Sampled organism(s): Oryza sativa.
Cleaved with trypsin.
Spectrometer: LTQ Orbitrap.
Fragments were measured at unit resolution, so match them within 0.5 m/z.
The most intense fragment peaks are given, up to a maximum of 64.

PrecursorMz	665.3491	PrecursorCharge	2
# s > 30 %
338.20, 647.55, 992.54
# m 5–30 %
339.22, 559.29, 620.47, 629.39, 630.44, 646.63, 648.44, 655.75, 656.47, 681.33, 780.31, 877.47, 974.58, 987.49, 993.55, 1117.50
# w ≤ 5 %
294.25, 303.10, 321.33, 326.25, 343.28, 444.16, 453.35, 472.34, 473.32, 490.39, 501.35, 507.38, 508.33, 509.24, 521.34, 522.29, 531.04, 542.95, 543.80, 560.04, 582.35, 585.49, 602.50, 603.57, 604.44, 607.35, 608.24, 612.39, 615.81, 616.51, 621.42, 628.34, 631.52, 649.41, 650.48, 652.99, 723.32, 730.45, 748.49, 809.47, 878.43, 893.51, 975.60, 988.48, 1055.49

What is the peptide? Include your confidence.
VLGGGHKVEDYR (prob. 99%)

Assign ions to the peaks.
{"y2": 338.20, "y3": 453.35, "y4": 582.35, "y5": 681.33, "y6": 809.47, "y10": 1117.50, "y10++": 559.29, "y11++": 615.81, "b6": 521.34, "b7": 649.41, "b8": 748.49, "b9": 877.47, "b10": 992.54, "b8-H2O": 730.45, "b10-H2O": 974.58, "b9 iso1": 878.43, "b10 iso1": 993.55}

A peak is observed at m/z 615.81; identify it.
m/z 615.81 is labelled y11++, which refers to the last 11 residues (LGGGHKVEDYR), charge 2+.

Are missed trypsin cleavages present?
Missed cleavage count: 1; located after K7.